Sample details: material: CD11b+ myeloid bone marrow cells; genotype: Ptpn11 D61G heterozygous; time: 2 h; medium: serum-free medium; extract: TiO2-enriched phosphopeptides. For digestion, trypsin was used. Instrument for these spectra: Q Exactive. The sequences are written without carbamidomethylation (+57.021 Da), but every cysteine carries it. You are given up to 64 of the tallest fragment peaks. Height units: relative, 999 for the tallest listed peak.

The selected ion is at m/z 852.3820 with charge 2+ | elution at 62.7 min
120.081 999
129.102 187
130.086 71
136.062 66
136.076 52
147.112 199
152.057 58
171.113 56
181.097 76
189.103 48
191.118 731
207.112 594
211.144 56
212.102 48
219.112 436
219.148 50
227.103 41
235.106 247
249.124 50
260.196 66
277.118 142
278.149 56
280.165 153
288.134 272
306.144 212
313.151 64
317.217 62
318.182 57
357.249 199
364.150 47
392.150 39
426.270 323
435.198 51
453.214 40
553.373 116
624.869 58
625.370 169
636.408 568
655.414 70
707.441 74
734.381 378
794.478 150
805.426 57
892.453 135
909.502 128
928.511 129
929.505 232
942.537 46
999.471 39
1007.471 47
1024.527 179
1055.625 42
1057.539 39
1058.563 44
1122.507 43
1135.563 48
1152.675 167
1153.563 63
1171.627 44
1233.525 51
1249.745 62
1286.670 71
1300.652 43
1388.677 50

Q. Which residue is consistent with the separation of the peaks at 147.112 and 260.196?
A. Measured gap 113.084 versus residue mass 113.084: a match to leucine or isoleucine (L/I).

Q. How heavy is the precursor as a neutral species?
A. The expression (m/z − 1.00728) × 2 evaluates to 1702.749 Da.

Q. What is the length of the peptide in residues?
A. Residues: 15.

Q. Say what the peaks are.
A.
120.081,immonium F
191.118,a2
207.112,internal-FS-CO
636.408,y6-H3PO4
219.112,b2
734.381,y6
426.270,y4-H3PO4
288.134,b3-H2O
235.106,internal-FS
306.144,b3
147.112,y1
357.249,y3
129.102,y1-H2O
1024.527,y10-H3PO4
794.478,y8-H3PO4
277.118,internal-FE
892.453,y8
909.502,y9-H3PO4
707.441,y7-H3PO4
130.086,y1-NH3
260.196,y2
1153.563,y11-H3PO4
805.426,y7
211.144,internal-PL
278.149,a3
435.198,b4-H2O
249.124,internal-FE-CO
364.150,internal-SFE
1007.471,y9
1122.507,y10
453.214,b4

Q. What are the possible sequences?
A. AFSFEDDSAPLS[+79.9663]PLK
Certainty: 0.99